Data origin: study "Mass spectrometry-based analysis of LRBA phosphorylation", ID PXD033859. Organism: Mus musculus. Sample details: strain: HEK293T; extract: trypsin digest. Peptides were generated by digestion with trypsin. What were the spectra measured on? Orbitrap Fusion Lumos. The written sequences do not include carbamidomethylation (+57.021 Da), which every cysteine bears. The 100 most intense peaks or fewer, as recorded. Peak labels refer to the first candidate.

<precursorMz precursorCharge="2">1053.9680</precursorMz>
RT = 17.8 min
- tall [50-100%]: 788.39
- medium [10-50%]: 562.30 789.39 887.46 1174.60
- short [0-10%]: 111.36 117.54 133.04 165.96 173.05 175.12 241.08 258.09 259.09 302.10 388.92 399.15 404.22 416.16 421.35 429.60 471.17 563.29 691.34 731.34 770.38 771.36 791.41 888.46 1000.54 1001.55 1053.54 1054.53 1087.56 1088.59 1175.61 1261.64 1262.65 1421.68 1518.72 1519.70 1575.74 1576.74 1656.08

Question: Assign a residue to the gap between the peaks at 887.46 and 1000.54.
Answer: Observed 113.08, residue mass 113.08, matched to leucine or isoleucine (L/I).

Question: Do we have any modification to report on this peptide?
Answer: None to report.

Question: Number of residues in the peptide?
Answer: Its length is 21 residues.

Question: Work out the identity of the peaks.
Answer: 175.12 (y1) | 404.22 (y4) | 562.30 (y6) | 691.34 (y7) | 788.39 (y8) | 887.46 (y9) | 1000.54 (y10) | 1087.56 (y11) | 1174.60 (y12) | 1261.64 (y13) | 1421.68 (y14) | 1518.72 (y15) | 1575.74 (y16) | 173.05 (b2) | 302.10 (b3) | 770.38 (y8-H2O) | 771.36 (y8-NH3) | 241.08 (internal-EE-H2O) | 258.09 (internal-PC) | 259.09 (internal-EE) | 416.16 (internal-TGPC) | 133.04 (immonium C(cam)) | 789.39 (y8 isotope) | 888.46 (y9 isotope) | 1001.55 (y10 isotope) | 1175.61 (y12 isotope) | 1262.65 (y13 isotope) | 1576.74 (y16 isotope)

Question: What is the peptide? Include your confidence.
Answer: GDEETGPCSSSLVPEGTGATR (secure)